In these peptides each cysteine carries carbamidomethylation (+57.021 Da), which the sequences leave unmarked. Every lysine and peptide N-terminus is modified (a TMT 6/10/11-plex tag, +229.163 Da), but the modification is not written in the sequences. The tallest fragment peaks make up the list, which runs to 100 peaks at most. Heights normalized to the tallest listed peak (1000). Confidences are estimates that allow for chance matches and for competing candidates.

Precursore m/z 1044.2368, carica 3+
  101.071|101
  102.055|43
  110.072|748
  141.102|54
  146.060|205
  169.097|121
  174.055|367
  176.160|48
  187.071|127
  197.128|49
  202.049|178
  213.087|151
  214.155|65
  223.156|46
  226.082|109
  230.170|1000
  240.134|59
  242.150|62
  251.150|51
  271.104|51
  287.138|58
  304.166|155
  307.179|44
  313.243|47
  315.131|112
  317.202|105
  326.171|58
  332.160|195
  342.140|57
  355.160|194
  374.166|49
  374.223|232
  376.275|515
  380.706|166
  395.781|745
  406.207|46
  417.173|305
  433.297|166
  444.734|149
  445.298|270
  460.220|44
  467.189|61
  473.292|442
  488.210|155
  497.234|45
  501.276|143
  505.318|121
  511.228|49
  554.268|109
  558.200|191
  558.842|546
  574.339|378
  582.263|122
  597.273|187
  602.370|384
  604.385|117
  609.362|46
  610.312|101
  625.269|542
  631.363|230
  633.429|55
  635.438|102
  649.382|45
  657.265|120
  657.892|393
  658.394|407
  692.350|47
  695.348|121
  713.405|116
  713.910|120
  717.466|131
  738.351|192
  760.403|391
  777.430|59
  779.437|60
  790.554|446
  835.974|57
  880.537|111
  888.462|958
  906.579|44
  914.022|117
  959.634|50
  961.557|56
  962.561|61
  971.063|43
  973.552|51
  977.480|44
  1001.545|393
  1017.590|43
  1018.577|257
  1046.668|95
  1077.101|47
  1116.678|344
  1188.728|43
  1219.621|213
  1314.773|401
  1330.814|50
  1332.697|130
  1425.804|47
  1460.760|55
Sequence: SGVTGEQIW[Dioxidation]LQINEPTPNDKGK, fairly confident, 90%
Molecular formula: C129[13C]12H227N32[15N]3O44 | Calculated monoisotopic mass: 3129.6915 Da | Precursor mass error: -0.9 ppm | Explained intensity: 57% | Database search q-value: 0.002 | Neutral mass: 3129.689 Da
Fragment annotation:
mz,ion
230.17,intact tag
888.46,b7
395.78,y3^2
558.84,y6^2
376.28,y1
790.55,y3
473.29,b3
658.39,y8^2 13C
1314.77,y8
657.89,y8^2
1001.55,b8
760.40,b6
574.34,b4
1116.68,y6
445.30,a3
374.22,b2
631.36,b5
1219.62,b9
332.16,int(IW[Dioxidation])
433.30,y2
304.17,int(IW[Dioxidation]-CO)
1332.70,b10
187.07,int(GE)
713.91,y9-H2O^2 13C
713.41,y9-H2O^2
315.13,int(GEQ)
317.20,b1
101.07,imm. Q
214.16,int(QI-CO)
242.15,int(QI)
779.44,y10^2
835.97,y11^2
1460.76,b11
973.55,a8
1425.80,y9-H2O
609.36,y7^2
649.38,y8-NH3^2
460.22,int(QIW[Dioxidation])
102.06,imm. E

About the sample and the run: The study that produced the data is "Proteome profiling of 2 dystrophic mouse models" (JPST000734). Derived from Mus musculus. The sample: strain: C57BL/6 background; material: tibialis anterior muscle; health: mixed: healthy and Duchenne muscular dystrophy models; multiplexed genotypes: wild type, mdx, mdx52 (3 mice each); fraction: IEF fraction 63. The proteins underwent trypsin digestion. Fragmentation was carried out by HCD, with Q Exactive as the instrument.